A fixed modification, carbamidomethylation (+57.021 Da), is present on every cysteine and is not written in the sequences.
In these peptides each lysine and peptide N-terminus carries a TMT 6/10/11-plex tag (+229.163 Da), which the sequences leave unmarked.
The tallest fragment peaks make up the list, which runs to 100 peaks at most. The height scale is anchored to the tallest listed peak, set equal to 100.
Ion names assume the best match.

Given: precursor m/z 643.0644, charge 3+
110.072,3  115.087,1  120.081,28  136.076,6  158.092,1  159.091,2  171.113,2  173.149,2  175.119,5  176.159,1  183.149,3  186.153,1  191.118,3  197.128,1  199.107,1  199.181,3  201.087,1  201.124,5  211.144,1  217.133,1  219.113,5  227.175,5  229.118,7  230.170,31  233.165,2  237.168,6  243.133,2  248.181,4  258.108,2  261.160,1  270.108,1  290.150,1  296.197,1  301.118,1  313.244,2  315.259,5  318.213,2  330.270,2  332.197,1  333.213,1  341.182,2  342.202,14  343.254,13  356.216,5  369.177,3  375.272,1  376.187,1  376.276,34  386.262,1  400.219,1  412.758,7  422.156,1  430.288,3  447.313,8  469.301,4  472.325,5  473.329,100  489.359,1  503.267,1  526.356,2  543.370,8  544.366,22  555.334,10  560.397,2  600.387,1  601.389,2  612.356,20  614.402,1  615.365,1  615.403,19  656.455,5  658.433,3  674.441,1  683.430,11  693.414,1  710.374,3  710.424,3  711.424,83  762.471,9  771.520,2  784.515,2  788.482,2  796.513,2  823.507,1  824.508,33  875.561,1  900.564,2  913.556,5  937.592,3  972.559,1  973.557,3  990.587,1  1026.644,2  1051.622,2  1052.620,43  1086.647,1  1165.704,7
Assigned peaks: 376.276 [y(1) +K], 473.329 [y(2) +P], 237.168 [y(2)++], 544.366 [y(3) +A], 615.403 [y(4) +A], 762.471 [y(5) +F], 875.561 [y(6) +L], 990.587 [y(7) +D], 343.254 [b(1) +L], 555.334 [b(3) +PD], 612.356 [b(4) +G], 711.424 [b(5) +V], 824.508 [b(6) +I], 937.592 [b(7) +L], 1052.620 [b(8) +D], 1165.704 [b(9) +L], 526.356 [y(3)-H2O], 973.557 [y(7)-NH3], 1086.647 [y(8)-NH3], 693.414 [b(5)-H2O], 315.259 [a(1)], 683.430 [a(5)], 796.513 [a(6)], 191.118 [int(FA-CO)], 199.181 [int(IL-CO)], 201.124 [int(LD-CO)], 219.113 [int(FA)], 227.175 [int(IL)], 229.118 [int(LD)], 233.165 [int(LF-CO)], 261.160 [int(LF)], 270.108 [int(PDG)], 290.150 [int(FAA)], 332.197 [int(LFA)], 342.202 [int(ILD)], 369.177 [int(PDGV)], 376.187 [int(DLF)], 120.081 [immonium F], 230.170 [intact tag]
Best candidate: LPDGVILDLFAAPK
How sure: 99%
Modified residues: only the fixed ones
Molecular formula: C86[13C]8H153N17[15N]2O23
Calculated mass: 1926.1596 Da
Bond coverage: 12 of 13
Order taken from the database: P2-D3

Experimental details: The sample material stems from Synechococcus elongatus PCC 7942 = FACHB-805. Sample conditions: strain: PCC 7942; method: TMT labelling, nanoLC-MS/MS Q Exactive HF-X, HCD DDA; mixed conditions: uninduced, 2 h induced, 4 h induced degron system (3 replicates each). The proteins underwent trypsin digestion.